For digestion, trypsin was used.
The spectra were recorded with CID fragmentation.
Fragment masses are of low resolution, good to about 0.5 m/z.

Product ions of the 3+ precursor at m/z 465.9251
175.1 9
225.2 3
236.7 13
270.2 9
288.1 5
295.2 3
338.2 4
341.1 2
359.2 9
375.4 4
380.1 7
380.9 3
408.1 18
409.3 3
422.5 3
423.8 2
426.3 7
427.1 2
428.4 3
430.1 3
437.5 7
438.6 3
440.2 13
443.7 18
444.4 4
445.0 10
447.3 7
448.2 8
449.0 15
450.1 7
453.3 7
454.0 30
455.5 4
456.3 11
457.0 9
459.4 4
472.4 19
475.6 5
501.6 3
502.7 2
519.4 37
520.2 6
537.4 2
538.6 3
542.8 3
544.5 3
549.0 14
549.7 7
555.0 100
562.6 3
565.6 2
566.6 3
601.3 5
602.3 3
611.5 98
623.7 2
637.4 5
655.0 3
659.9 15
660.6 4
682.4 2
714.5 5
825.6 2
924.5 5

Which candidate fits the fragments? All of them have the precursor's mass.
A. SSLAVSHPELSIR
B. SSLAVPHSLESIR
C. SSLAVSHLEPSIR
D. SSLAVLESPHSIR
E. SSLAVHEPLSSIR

Candidate C, SSLAVSHLEPSIR. Looking at matched b and y ions, we get 11 for A, 8 for B, 15 for C, 9 for D and 8 for E.

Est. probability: 0.99
Labelled peaks:
y1 or b2: 175.1
y4++: 236.7
b3-H2O or y2-H2O: 270.2
b4: 359.2
y3: 375.4
y11+++: 408.1
y7++: 426.3
b5-H2O: 440.2
b9-H2O++: 454.0
y4: 472.4
y9++: 519.4
y10++ or b11++: 555.0
y5: 601.3
y11++ or b12++: 611.5
y12++: 655.0
b7: 682.4
y6: 714.5
b9: 924.5